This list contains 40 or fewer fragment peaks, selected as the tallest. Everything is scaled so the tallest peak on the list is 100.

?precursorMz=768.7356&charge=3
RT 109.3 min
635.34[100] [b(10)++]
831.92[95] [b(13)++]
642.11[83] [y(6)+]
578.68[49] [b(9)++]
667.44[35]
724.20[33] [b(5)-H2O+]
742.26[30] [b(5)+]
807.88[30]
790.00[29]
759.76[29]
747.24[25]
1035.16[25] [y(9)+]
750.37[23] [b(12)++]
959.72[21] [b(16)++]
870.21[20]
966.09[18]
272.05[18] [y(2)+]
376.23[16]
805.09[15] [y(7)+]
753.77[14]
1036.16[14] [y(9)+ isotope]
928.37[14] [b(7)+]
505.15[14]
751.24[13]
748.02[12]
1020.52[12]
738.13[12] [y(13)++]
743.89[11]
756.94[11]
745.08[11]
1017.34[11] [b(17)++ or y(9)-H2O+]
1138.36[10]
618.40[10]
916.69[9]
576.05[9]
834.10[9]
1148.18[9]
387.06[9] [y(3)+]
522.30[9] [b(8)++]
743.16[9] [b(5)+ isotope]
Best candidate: (tmt)-AVTQISVDLIDDYPASDPR
P(correct): 99%
Mods: a TMT 6/10/11-plex tag on the N-terminus; Calculated mass: 2303.1848 Da; Intensity explained: 61%; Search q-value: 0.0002; Protein: Nuclear pore complex protein Nup133 (Nup133, Q8R0G9); Position in protein: 559-577; Taxon: Mus musculus; Precursor neutral mass: 2303.185 Da

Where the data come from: The sample analysed here came from Mus musculus. enzyme=trypsin. The spectra were recorded with CID fragmentation. Fragment m/z values are accurate only to about 0.5.